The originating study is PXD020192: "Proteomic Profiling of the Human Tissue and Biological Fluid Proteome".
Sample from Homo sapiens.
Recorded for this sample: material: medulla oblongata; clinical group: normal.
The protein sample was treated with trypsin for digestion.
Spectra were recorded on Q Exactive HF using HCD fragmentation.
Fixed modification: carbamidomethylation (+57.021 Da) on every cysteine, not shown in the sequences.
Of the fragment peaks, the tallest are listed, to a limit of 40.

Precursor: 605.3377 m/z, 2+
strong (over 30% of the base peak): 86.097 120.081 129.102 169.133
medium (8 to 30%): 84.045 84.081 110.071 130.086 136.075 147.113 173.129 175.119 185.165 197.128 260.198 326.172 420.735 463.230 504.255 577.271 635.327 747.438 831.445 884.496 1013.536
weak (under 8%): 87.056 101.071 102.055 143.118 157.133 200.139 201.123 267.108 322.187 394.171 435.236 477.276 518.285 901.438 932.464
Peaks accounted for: 147.113 y1 +K; 260.198 y2 +L; 747.438 y6; 884.496 y7 +H; 1013.536 y8 +E; 197.128 b2 +PV; 326.172 b3 +E; 463.230 b4 +H; 129.102 y1-H2O; 130.086 y1-NH3; 932.464 b8-H2O; 169.133 a2; 435.236 a4; 267.108 int(EH); 84.045 immonium E-H2O; 84.081 immonium K-NH3; 86.097 immonium L/I; 102.055 immonium E; 110.071 immonium H; 120.081 immonium F
Sequence: PVEHPDKFLK (0.99)
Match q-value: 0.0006; Specificity: one end was not made by the enzyme